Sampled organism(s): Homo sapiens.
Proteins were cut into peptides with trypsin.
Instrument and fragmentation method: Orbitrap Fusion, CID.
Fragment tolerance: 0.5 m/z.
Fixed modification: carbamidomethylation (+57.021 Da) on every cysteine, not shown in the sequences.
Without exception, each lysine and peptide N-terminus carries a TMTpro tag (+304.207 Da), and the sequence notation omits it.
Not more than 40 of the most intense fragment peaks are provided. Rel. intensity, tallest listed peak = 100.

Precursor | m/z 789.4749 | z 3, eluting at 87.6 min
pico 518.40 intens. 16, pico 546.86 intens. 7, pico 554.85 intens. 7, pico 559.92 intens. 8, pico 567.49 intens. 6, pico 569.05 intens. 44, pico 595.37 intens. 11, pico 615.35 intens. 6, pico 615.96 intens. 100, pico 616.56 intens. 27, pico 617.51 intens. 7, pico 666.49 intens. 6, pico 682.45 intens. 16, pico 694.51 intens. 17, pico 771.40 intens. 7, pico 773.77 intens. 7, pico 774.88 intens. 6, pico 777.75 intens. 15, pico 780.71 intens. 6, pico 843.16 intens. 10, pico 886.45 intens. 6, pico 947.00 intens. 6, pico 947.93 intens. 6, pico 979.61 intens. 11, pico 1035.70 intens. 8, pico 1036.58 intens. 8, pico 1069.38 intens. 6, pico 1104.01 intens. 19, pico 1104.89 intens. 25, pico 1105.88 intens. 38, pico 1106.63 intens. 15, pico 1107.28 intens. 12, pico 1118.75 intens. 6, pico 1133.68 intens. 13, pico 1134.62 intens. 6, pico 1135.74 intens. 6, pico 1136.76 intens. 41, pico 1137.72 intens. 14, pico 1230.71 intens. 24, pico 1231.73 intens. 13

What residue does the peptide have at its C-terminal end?
Lysine, written K.

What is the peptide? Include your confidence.
VKAQTPPGPSLSGSK
Estimated confidence: 0.99

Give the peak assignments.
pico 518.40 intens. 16 b4 2+, pico 546.86 intens. 7 unassigned, pico 554.85 intens. 7 unassigned, pico 559.92 intens. 8 unassigned, pico 567.49 intens. 6 y9 2+, pico 569.05 intens. 44 b5 2+, pico 595.37 intens. 11 y3, pico 615.35 intens. 6 unassigned, pico 615.96 intens. 100 y10 2+, pico 616.56 intens. 27 unassigned, pico 617.51 intens. 7 unassigned, pico 666.49 intens. 6 unassigned, pico 682.45 intens. 16 y4, pico 694.51 intens. 17 b8 2+, pico 771.40 intens. 7 unassigned, pico 773.77 intens. 7 unassigned, pico 774.88 intens. 6 unassigned, pico 777.75 intens. 15 unassigned, pico 780.71 intens. 6 unassigned, pico 843.16 intens. 10 b11 2+, pico 886.45 intens. 6 b12 2+, pico 947.00 intens. 6 unassigned, pico 947.93 intens. 6 unassigned, pico 979.61 intens. 11 y7, pico 1035.70 intens. 8 b4, pico 1036.58 intens. 8 y8, pico 1069.38 intens. 6 unassigned, pico 1104.01 intens. 19 unassigned, pico 1104.89 intens. 25 unassigned, pico 1105.88 intens. 38 unassigned, pico 1106.63 intens. 15 unassigned, pico 1107.28 intens. 12 unassigned, pico 1118.75 intens. 6 b5-H2O, pico 1133.68 intens. 13 y9, pico 1134.62 intens. 6 y9 iso1, pico 1135.74 intens. 6 unassigned, pico 1136.76 intens. 41 b5, pico 1137.72 intens. 14 b5 iso1, pico 1230.71 intens. 24 y10, pico 1231.73 intens. 13 y10 iso1

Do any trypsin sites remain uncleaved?
Count: 1. Location: after K2.

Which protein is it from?
Serine/arginine repetitive matrix protein 2 (SRRM2, Q9UQ35), residues 999 to 1013.

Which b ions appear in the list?
b4, b5, b8, b11 and b12.